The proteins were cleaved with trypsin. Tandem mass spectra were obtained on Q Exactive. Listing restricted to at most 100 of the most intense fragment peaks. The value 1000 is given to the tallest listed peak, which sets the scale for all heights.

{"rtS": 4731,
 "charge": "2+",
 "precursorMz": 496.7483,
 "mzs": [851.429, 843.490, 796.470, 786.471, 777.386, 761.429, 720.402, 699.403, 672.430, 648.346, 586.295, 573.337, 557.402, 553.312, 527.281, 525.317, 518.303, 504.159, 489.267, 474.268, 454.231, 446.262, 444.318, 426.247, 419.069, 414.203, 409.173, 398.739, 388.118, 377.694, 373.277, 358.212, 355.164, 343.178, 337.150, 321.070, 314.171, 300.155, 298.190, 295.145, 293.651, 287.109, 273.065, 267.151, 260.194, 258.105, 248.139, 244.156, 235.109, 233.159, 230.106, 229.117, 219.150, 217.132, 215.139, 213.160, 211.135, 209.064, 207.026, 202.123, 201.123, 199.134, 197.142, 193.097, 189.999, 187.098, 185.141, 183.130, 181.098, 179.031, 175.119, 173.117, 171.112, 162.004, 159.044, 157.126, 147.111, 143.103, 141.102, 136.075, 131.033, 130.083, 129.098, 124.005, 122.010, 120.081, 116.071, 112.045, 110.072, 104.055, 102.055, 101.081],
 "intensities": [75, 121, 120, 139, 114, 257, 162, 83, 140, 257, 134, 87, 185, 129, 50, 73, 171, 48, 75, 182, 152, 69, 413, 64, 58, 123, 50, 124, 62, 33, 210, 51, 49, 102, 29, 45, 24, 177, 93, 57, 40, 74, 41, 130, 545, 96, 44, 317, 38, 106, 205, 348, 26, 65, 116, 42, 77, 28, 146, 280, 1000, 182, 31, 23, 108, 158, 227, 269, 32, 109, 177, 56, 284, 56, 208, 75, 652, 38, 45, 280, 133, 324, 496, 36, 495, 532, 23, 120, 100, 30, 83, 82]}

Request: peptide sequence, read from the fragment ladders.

For precursor m/z 496.7483 and charge 2+: neutral mass 991.482 Da.

y ladder from the C-terminus, baseline water + proton = 19.018:
y1 147.111: +128.093 = K
y2 260.194: +113.083 = L/I
y3 373.277: +113.083 = L/I
y4 444.318: +71.041 = A
y5 557.402: +113.084 = L/I
y6 672.430: +115.028 = D
y7 786.471: +114.041 = N
y8 843.490: +57.019 = G
Last y -> MH+ (whole peptide): 149.00 = C(+45.99)

b series, reading in from the N-terminus, initial value a proton (1.007):
b2 207.026: +206.019 = possibly C(+45.99) + G (order not shown)
b3 321.070: +114.044 = N

The matched peptide is C(mmts)GNDIALLK, calculated mass 991.483 Da. Note that the steps do not separate L from I.

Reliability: confident
Fragment matches: 122.010: a1; 147.111: y1; 179.031: a2; 207.026: b2; 260.194: y2; 300.155: int. DIA; 321.070: b3; 373.277: y3; 419.069: b4-NH3; 444.318: y4; 557.402: y5; 672.430: y6; 786.471: y7; 843.490: y8